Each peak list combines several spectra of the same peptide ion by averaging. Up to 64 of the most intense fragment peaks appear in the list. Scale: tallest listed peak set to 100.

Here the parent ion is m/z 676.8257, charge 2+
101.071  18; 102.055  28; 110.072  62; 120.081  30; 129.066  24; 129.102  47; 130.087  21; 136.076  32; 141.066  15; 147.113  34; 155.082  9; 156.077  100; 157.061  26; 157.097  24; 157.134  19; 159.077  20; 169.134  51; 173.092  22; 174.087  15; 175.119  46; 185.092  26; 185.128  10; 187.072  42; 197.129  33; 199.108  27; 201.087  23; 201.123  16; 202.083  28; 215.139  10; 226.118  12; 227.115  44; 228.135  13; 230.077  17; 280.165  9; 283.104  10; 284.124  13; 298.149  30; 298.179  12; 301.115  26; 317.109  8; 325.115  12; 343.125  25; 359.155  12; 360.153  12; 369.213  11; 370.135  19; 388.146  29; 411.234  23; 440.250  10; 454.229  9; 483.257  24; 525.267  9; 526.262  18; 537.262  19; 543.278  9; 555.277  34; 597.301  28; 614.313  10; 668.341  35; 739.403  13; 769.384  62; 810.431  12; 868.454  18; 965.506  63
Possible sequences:
#1 ADNSPVTAADIAAH	0.99
Elemental formula: C56H89N17O22
Share of listed intensity explained: 66%
Cleavages seen: 12 of 13
Stretches of unproven order: A1-D2
Interpreted peaks: 156.077 [y1], 965.506 [y10], 769.384 [y8], 110.072 [H immonium], 169.134 [PV-CO internal], 227.115 [y2], 187.072 [b2], 668.341 [y7], 555.277 [PVTAAD internal], 197.129 [PV internal], 298.149 [y3], 388.146 [b4], 202.083 [NS internal], 597.301 [y6], 185.092 [SP internal], 301.115 [b3], 483.257 [y10^2], 157.097 [SP-CO internal], 411.234 [y4], 173.092 [TA internal], 159.077 [a2], 370.135 [b4-H2O], 157.134 [IA-CO internal], 868.454 [y9], 526.262 [y5], 230.077 [DN internal], 201.123 [VT internal], 174.087 [NS-CO internal], 298.179 [PVT internal], 359.155 [TAAD internal], 360.153 [a4], 369.213 [PVTA internal], 185.128 [IA internal], 283.104 [b3-H2O], 440.250 [PVTAA internal], 155.082 [TA-H2O internal], 280.165 [PVT-H2O internal], 317.109 [DNS internal]

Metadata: In terms of species, the sample is from Escherichia coli. Method used for fragmentation: HCD.